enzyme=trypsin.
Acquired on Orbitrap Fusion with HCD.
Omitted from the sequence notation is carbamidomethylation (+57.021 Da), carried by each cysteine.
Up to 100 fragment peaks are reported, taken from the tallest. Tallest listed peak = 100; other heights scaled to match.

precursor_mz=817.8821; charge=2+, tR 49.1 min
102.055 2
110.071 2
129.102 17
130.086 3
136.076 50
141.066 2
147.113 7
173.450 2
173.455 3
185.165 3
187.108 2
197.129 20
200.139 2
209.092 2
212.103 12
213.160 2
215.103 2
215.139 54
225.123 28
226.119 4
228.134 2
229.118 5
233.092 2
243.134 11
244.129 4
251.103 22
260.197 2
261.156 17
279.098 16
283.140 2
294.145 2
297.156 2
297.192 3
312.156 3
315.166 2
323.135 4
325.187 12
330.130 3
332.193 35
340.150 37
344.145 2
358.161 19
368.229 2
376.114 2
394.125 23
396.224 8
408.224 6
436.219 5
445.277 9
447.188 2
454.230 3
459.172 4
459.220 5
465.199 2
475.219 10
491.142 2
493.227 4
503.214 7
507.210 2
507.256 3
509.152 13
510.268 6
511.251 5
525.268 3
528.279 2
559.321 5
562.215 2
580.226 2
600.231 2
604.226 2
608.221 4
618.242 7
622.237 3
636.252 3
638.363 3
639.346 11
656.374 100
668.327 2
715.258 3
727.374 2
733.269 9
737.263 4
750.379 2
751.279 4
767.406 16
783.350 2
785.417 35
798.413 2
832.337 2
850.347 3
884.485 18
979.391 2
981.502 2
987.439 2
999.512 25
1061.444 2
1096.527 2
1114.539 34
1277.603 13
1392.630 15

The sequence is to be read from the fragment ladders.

Since the precursor at m/z 817.8821 has charge 2+, its neutral mass is 1633.750 Da.

Series: y; read from: C-terminus; start: water plus a proton (19.018):
y1 147.113: +128.095 = K
y2 261.156: +114.043 = N
y3 332.193: +71.037 = A
y4 445.277: +113.084 = L/I
y5 559.321: +114.044 = N
y6 656.374: +97.053 = P
y7 785.417: +129.043 = E
y8 884.485: +99.068 = V
y9 999.512: +115.027 = D
y10 1114.539: +115.027 = D
y11 1277.603: +163.064 = Y
y12 1392.630: +115.027 = D
Last y ion to whole peptide (MH+): 242.13 = a gap that could be E + L/I, or K + N

Stepping through the b ions from the N-terminus, beginning from a proton (1.007):
b2 243.134: +242.127 = a gap that could be E + L/I, or K + N
b3 358.161: +115.027 = D
b5 636.252: +278.091 = a gap that could be D + Y, or F + M, or M + M(+15.99)
b6 751.279: +115.027 = D
b7 850.347: +99.068 = V
b8 979.391: +129.044 = E

Partial sequence: {242.127}DYDDVEPNLANK. Each L may be isoleucine.

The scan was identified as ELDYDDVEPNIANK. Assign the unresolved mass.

242.127 Da is EL, whose residues add up to 242.127.
Calculated mass 1633.747 Da; observed 1633.750 Da.

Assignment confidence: 99%
Labelled peaks: 102.06 (a1); 129.10 (y1-H2O); 130.09 (y1-NH3); 136.08 (immonium Y); 147.11 (y1); 187.11 (internal-DV-CO); 200.14 (internal-NI-CO); 212.10 (internal-PN); 215.10 (internal-DV); 215.14 (a2); 225.12 (b2-H2O); 228.13 (internal-NI); 229.12 (internal-LD); 243.13 (b2); 244.13 (y2-NH3); 251.10 (internal-DY-CO); 261.16 (y2); 279.10 (internal-DY); 315.17 (y3-NH3); 325.19 (internal-PNI); 330.13 (internal-DDV); 332.19 (y3); 340.15 (b3-H2O); 344.15 (internal-DVE); 358.16 (b3); 394.13 (internal-DYD); 396.22 (internal-PNIA); 445.28 (y4); 454.23 (internal-EPNI); 459.17 (internal-DDVE); 503.21 (b4-H2O); 507.21 (internal-LDYD); 509.15 (internal-DYDD); 510.27 (internal-PNIAN); 559.32 (y5); 618.24 (b5-H2O); 636.25 (b5); 639.35 (y6-NH3); 656.37 (y6); 733.27 (b6-H2O); 751.28 (b6); 767.41 (y7-H2O); 785.42 (y7); 832.34 (b7-H2O); 850.35 (b7); 884.49 (y8); 979.39 (b8); 981.50 (y9-H2O); 999.51 (y9); 1096.53 (y10-H2O); 1114.54 (y10); 1277.60 (y11); 1392.63 (y12)